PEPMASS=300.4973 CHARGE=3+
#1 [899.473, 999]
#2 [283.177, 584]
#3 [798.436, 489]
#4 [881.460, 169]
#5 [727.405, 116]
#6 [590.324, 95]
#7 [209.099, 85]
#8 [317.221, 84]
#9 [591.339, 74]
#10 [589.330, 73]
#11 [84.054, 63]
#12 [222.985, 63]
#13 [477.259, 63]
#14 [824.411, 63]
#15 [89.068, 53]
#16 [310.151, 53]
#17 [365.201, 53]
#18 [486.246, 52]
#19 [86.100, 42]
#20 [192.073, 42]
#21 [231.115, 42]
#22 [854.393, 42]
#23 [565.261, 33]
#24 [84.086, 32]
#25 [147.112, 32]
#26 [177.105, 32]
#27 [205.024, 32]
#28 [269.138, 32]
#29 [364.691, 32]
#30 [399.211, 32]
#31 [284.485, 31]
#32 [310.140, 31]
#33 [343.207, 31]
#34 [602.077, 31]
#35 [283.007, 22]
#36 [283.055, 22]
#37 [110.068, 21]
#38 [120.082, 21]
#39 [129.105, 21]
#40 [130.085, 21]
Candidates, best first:
1. TAHLC[Carbamidomethyl]GIK [99%]
Theoretical neutral mass: 898.4695 Da; Precursor error: +0.7 ppm; Bonds covered: 6 of 7; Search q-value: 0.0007; Observed mass: 898.470 Da
Fragment ions:
| m/z | ion |
|---|---|
| 86.100 | immonium L/I |
| 129.105 | y_1-18 |
| 130.085 | y_1-17 |
| 147.112 | y_1 |
| 310.151 | b_3 |
| 317.221 | y_3 |
| 477.259 | y_4 |
| 565.261 | b_5-18 |
| 590.324 | y_5 |
| 727.405 | y_6 |
| 798.436 | y_7 |
| 899.473 | prec |

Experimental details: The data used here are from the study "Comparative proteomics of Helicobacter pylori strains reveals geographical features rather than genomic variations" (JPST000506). Sample conditions: organism: Helicobacter pylori. The protease used was trypsin.